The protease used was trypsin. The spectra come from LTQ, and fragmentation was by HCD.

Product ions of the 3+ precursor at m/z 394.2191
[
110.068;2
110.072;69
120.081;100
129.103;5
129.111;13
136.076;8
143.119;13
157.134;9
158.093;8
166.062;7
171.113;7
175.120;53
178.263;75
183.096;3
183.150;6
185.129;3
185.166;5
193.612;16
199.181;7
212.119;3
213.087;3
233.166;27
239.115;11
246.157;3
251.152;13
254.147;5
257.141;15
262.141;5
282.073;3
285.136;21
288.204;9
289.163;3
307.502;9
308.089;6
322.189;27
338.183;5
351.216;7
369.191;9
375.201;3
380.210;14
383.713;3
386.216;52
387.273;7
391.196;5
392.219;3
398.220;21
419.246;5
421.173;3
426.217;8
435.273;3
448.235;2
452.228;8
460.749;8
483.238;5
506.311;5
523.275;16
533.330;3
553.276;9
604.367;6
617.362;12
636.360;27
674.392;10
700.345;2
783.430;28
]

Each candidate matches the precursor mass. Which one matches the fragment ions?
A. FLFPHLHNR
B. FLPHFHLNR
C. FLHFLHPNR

FLHFLHPNR, option C. The b and y ions that match come to 4 for A, 3 for B and 11 for C.

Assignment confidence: 99%
Peak annotations: {"Imm-H": 110.072, "Imm-F": 120.081, "y1-NH3": 158.093, "y1": 175.120, "y3 2+": 193.612, "a2": 233.166, "internal LH": 251.152, "internal HF-CO": 257.141, "y4 2+": 262.141, "internal HF": 285.136, "y2": 289.163, "y7 3+": 307.502, "y3-NH3": 369.191, "b3-H2O": 380.210, "y3": 386.216, "y6 2+": 392.219, "b3": 398.220, "y7 2+": 460.749, "y4": 523.275, "y5": 636.360, "y6": 783.430}